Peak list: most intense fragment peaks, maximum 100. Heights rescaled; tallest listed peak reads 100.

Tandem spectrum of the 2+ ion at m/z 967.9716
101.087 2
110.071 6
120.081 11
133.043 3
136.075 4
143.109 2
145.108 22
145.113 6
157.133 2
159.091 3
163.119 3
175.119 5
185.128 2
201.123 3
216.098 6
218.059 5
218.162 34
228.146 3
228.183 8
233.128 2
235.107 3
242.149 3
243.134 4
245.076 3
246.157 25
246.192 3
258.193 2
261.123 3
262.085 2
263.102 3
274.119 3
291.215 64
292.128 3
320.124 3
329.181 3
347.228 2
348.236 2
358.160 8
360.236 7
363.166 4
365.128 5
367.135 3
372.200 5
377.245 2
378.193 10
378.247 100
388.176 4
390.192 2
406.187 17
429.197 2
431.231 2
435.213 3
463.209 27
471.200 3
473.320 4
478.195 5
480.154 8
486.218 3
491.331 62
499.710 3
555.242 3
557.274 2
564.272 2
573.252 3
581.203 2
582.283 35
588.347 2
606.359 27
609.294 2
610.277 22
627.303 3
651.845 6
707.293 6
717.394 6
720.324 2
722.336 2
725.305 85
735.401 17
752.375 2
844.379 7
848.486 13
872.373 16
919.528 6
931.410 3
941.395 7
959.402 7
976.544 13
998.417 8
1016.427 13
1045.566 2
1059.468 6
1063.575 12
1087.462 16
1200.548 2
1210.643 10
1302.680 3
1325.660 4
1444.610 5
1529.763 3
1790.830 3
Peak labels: 291.215 = y1 +K[+144.1021], 378.247 = y2 +S, 491.331 = y3 +I, 606.359 = y4 +D, 735.401 = y5 +E, 848.486 = y6 +L, 919.528 = y7 +A, 976.544 = y8 +G, 1063.575 = y9 +S, 1210.643 = y10 +F, 1325.660 = y11 +D, 1529.763 = y13 +GF, 246.157 = b1 +[+144.1021]-T, 406.187 = b2 +C[+57.0215], 463.209 = b3 +G, 610.277 = b4 +F, 725.305 = b5 +D, 872.373 = b6 +F, 959.402 = b7 +S, 1016.427 = b8 +G, 1087.462 = b9 +A, 1200.548 = b10 +L, 1444.610 = b12 +ED, 360.236 = y2-H2O, 473.320 = y3-H2O, 588.347 = y4-H2O, 717.394 = y5-H2O, 1045.566 = y9-H2O, 388.176 = b2-H2O, 707.293 = b5-H2O, 941.395 = b7-H2O, 998.417 = b8-H2O, 218.162 = a1, 378.193 = a2, 435.213 = a3, 582.283 = a4, 844.379 = a6, 931.410 = a7, 1059.468 = a9, 157.133 = int(AL-CO), 185.128 = int(AL), 201.123 = int(IS), 216.098 = int(SGA), 218.059 = int(C[+57.0215]G), 235.107 = int(FS), 242.149 = int(GAL), 243.134 = int(LE), 245.076 = int(ED), 263.102 = int(FD), 274.119 = int(FSG-H2O), 292.128 = int(FSG), 320.124 = int(GFD), 329.181 = int(SGAL), 358.160 = int(LED), 363.166 = int(FSGA), 365.128 = int(C[+57.0215]GF), 429.197 = int(ALED), 480.154 = int(C[+57.0215]GFD), 120.081 = imm F, 133.043 = imm C(cam), 145.108 = tag ion
Proposed peptide: [+144.1021]-TC[+57.0215]GFDFSGALEDISK[+144.1021]
How sure: 99%
Monoisotopic mass: 1933.9335 Da
Cleavages seen: 14 of 14
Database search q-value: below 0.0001
From protein: Aspartate aminotransferase, mitochondrial (Got2, P05202)
Taxon: Mus musculus

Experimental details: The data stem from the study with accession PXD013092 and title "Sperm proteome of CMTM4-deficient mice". Sample from Mus musculus. The sample: material: sperm; itraq mix: Cmtm4 knockout and wild type. Protease: trypsin. Instrument used: Q Exactive.